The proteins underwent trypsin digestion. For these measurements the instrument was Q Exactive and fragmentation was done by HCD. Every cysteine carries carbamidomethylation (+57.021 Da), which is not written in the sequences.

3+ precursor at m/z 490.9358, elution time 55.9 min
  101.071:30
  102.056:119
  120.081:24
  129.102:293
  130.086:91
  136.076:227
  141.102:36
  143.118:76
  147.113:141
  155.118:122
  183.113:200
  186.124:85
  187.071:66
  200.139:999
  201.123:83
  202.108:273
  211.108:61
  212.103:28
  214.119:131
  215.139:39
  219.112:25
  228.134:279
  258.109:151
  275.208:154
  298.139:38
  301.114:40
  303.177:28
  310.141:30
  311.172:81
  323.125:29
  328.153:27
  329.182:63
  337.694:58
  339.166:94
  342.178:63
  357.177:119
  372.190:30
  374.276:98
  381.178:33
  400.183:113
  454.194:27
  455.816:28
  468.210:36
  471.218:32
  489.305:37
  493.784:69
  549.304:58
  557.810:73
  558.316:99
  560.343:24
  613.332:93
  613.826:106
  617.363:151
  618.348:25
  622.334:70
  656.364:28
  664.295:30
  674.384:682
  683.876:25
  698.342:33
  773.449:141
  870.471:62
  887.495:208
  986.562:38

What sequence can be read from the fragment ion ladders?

The neutral mass is 1469.786 Da for the 3+ precursor at m/z 490.9358.

y ions read from the C-terminal end; the starting point is water plus a proton (19.018):
y1 147.113: +128.095 = K
y2 275.208: +128.095 = K
y3 374.276: +99.068 = V
y4 489.305: +115.029 = D
y5 560.343: +71.038 = A
y6 617.363: +57.020 = G
y7 674.384: +57.021 = G
y8 773.449: +99.065 = V
y9 887.495: +114.046 = N
y10 986.562: +99.067 = V
Remaining mass between the last y ion and MH+: 484.23 = an unassigned stretch

In the b series, reading runs from the N-terminus and begins at a proton (1.007):
b2 228.134: +227.127 = a gap that may be A + R, or L/I + N, or Q + V (this step gives no order)
b3 357.177: +129.043 = E
b(n) 698.342: +341.165 = an unassigned stretch

b 357.177 plus y 986.562 differs from the neutral mass plus two protons by 128.06 = a gap that may be Q, or A + G (this step gives no order)

Putting the steps together: <227.127>E<128.06>VNVGGADVKK. This is not a full sequence.

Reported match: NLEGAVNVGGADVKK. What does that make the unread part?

Gap 227.127 -> NL (227.127)
Gap 128.06 -> GA (128.059)
Peptide mass: 1469.784 Da (calculated).

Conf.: 99%
What each peak is:
102.056: Imm-E
129.102: y1-H2O
130.086: y1-NH3
147.113: y1
186.124: internal-VN-CO
187.071: internal-EG
200.139: a2
211.108: b2-NH3
214.119: internal-VN
228.134: b2
258.109: internal-EGA
275.208: y2
301.114: internal-GGAD
329.182: a3
337.694: y7++
339.166: b3-H2O
342.178: internal-GAVN
357.177: b3
374.276: y3
468.210: b5-NH3
489.305: y4
493.784: y10++
549.304: y12-NH3++
557.810: y12++
558.316: y12++ M+1
560.343: y5
613.332: y13-H2O++
613.826: y13-NH3++
617.363: y6
622.334: y13++
656.364: y7-H2O
674.384: y7
698.342: b7
773.449: y8
870.471: y9-NH3
887.495: y9
986.562: y10